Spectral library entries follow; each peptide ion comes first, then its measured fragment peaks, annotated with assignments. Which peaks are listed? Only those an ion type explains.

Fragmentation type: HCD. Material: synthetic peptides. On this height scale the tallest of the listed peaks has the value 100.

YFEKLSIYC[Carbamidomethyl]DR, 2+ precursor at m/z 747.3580
120.0806 3 imm(F)
136.0758 7 imm(Y)
175.1189 12 y1
240.1342 23 internal EK-H2O
258.1446 11 internal EK
277.1180 3 internal FE
283.1440 35 a2
290.1473 2 y2
311.1385 31 b2
353.2195 1 internal EKL-H2O
371.2277 4 internal EKL
405.2108 4 internal FEK
412.1865 1 a3
440.1820 22 b3
450.1762 8 y3
518.2963 2 internal FEKL
518.7604 1 y8-H2O++
527.7714 26 y8++
550.2673 2 b4-H2O
568.2758 12 b4
583.2862 12 y9-H2O++
592.2920 31 y9++
596.2104 1 y4-NH3
613.2398 28 y4
653.3672 5 a5
663.3522 11 b5-H2O
665.8273 22 y10++
681.3605 33 b5
726.3245 20 y5
738.3548 16 precursor-H2O++
750.3784 3 b6-H2O
768.3925 8 b6
795.3484 2 y6-H2O
813.3558 100 y6
863.4708 4 b7-H2O
881.4757 7 b7
926.4398 77 y7
1044.5386 3 b8
1054.5352 24 y8
1165.5630 1 y9-H2O
1166.5592 1 y9-NH3
1183.5780 23 y9
1319.6023 4 b10
Confidence: very high, 99%

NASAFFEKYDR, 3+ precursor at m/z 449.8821
120.0809 100 imm(F)
131.0816 15 internal AS-CO
136.0759 4 imm(Y)
141.0659 24 internal AS-H2O
158.0925 50 a2
159.0763 12 internal AS
169.0609 6 b2-NH3
175.1190 38 y1
186.0873 16 b2
191.1179 11 internal AF-CO
219.1124 7 internal AF
249.1232 8 internal FE-CO
267.1490 20 internal FF-CO
273.1196 3 b3
277.1181 9 internal FE
282.6428 6 y4-NH3++
290.1456 13 y2
291.1553 11 y4++
295.1443 9 internal FF
306.1446 13 internal SAF
346.6718 17 y5-H2O++
355.6768 8 y5++
424.1874 4 internal FFE
429.2121 72 y6++
453.2091 68 y3
493.7405 4 y7-H2O++
502.7455 74 y7++
538.2635 27 y8++
581.3042 56 y4
581.7801 32 y9++
617.2985 9 y10++
692.3355 8 y5-H2O
710.3466 51 y5
857.4152 48 y6
1004.4836 16 y7
Confidence: very high, 99%

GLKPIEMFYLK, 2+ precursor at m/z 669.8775
120.0808 2 imm(F)
129.1022 100 y1-H2O
130.0868 3 y1-NH3
136.0758 4 imm(Y)
143.1178 6 a2
147.1127 6 y1
171.1123 1 b2
183.1491 3 internal PI-CO
211.1438 2 internal PI
242.1858 3 y2-H2O
260.1967 4 y2
281.1968 2 b3-H2O
299.2080 2 b3
340.1859 8 internal PIE
396.2629 1 b4
408.1568 2 internal EMF
423.2597 5 y3
442.1774 2 internal MFY
471.2269 6 internal PIEM
520.7781 5 y8++
570.3284 5 y4
571.2214 1 internal EMFY
575.8157 1 y9-H2O++
576.3146 3 y9-NH3++
584.8249 10 y9++
618.2947 7 internal PIEMF
701.3678 5 y5
769.4288 1 b7
781.3582 9 internal PIEMFY
830.4113 6 y6
916.4953 2 b8
943.4945 4 y7
1022.5381 2 y8-H2O
1040.5479 62 y8
1079.5652 2 b9
1168.6407 2 y9
Confidence: very high, 99%

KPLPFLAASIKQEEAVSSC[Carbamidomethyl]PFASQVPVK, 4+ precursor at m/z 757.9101
120.0810 51 imm(F)
129.1025 55 y1-H2O
133.0433 44 imm(C(cam))
147.1129 28 y1
169.1329 15 internal VP-CO
183.1499 20 internal PL-CO
197.1276 17 internal VP
201.1229 13 internal SI
211.1434 16 internal PL
217.1340 46 internal PF-CO
245.1283 23 internal PF
339.2374 24 b3
343.2347 58 y3
486.7792 67 y9++
531.2551 14 internal PFASQ
630.3273 38 internal PFASQV
657.3953 34 y6
696.4400 13 b6
712.4113 12 b13++
728.4368 48 y7
767.4681 12 b7
776.9446 33 b14++
803.4441 14 b15-H2O++
803.9452 15 b15-NH3++
812.4620 68 b15++
861.9915 33 b16++
875.4992 25 y8
905.4973 15 b17++
961.5089 21 b27+++
972.5532 100 y9
Confidence: very high, 99%

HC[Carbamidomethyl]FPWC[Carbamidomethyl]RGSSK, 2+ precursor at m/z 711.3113
110.0714 100 imm(H)
129.1015 25 y1-H2O
130.0861 10 y1-NH3
133.0426 10 imm(C(cam))
147.1120 12 y1
270.1005 15 a2
298.0966 78 b2
427.1526 27 b3-H2O
445.1656 11 b3
489.2343 10 y8++
694.3359 12 y6
880.4091 15 y7
960.4409 25 y8-NH3
977.4597 78 y8
1106.5131 10 y9-H2O
1107.5199 12 y9-H2O iso1
1124.5360 55 y9
1284.5609 38 y10
Confidence: very high, 99%